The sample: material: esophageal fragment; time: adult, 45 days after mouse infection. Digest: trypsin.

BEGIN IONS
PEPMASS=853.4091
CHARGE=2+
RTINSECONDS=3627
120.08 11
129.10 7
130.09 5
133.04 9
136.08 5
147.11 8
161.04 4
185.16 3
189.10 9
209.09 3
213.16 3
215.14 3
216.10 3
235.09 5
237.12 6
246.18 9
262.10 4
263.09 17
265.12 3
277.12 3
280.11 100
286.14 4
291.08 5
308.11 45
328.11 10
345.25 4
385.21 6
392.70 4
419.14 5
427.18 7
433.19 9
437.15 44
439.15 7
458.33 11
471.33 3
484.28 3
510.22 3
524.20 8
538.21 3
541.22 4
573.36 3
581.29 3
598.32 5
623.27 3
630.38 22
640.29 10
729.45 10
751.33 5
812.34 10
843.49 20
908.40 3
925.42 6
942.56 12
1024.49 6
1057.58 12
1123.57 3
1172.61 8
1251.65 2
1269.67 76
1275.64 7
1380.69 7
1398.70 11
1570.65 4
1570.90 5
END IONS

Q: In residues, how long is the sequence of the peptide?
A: Its length is 15 residues.

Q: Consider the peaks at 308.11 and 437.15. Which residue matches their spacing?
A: The residue mass of glutamate (E) is 129.04, which matches the gap of 129.04.

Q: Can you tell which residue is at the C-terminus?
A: Lysine [K].

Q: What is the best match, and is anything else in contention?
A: C(+57.02)FEPDDVNVGDLVVK
Confidence in the match: 99%

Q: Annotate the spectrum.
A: y1 +K 147.11, y2 +V 246.18, y3 +V 345.25, y4 +L 458.33, y5 +D 573.36, y6 +G 630.38, y7 +V 729.45, y8 +N 843.49, y9 +V 942.56, y10 +D 1057.58, y11 +D 1172.61, y12 +P 1269.67, y13 +E 1398.70, b2 +C(+57.02)F 308.11, b3 +E 437.15, y1-H2O 129.10, y1-NH3 130.09, y12-H2O 1251.65, y13-H2O 1380.69, b3-H2O 419.14, a1 133.04, a2 280.11, internal-LV-CO 185.16, internal-LV 213.16, internal-FE 277.12, internal-GDL 286.14, internal-PDD 328.11, internal-VGDL 385.21, internal-PDDV 427.18, internal-PDDVN 541.22, internal-PDDVNV 640.29, imm(F) 120.08

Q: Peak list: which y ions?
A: y1, y2, y3, y4, y5, y6, y7, y8, y9, y10, y11, y12 and y13.

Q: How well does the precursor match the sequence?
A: The error is +0.4 ppm relative to the theoretical m/z of 853.4087.